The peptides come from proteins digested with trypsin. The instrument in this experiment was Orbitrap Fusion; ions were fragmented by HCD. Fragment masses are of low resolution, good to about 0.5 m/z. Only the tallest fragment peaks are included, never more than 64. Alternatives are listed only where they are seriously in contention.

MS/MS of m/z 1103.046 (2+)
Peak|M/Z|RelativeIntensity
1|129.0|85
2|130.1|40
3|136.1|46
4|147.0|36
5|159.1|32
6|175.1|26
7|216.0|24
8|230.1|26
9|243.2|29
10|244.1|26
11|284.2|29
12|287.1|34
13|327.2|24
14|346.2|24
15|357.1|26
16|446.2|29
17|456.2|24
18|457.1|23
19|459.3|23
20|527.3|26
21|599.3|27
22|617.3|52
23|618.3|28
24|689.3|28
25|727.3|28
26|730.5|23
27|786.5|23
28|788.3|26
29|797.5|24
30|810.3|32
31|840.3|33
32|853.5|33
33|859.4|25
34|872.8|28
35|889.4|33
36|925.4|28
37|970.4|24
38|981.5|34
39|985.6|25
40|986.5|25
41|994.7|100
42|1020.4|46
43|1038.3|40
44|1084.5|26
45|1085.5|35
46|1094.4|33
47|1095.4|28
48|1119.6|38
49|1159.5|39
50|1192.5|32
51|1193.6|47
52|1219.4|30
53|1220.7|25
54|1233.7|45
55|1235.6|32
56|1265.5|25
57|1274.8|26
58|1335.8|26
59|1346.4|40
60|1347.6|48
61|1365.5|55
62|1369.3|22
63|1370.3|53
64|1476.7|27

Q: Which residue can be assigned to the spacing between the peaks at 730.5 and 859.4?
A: Delta = 128.9; match: glutamate (E) (residue mass 129.0).

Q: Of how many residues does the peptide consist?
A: The peptide is 20 residues long.

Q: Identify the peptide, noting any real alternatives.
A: ASQLSGWELNVMTVDDLQAK
Probability: 0.99

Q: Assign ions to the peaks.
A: 129.0 y1-18; 617.3 y11^2+; 1020.4 y9; 1233.7 y11; 1346.4 y12; 1119.6 y10; 147.0 y1; 287.1 b3; 1094.4 parent-18^2+; 889.4 y8; 689.3 y6; 527.3 b6-17; 788.3 y7; 859.4 b8; 346.2 y3; 730.5 b7; 459.3 y4

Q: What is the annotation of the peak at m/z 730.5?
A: m/z 730.5 is labelled b7, which refers to the first 7 residues (ASQLSGW), charge 1+.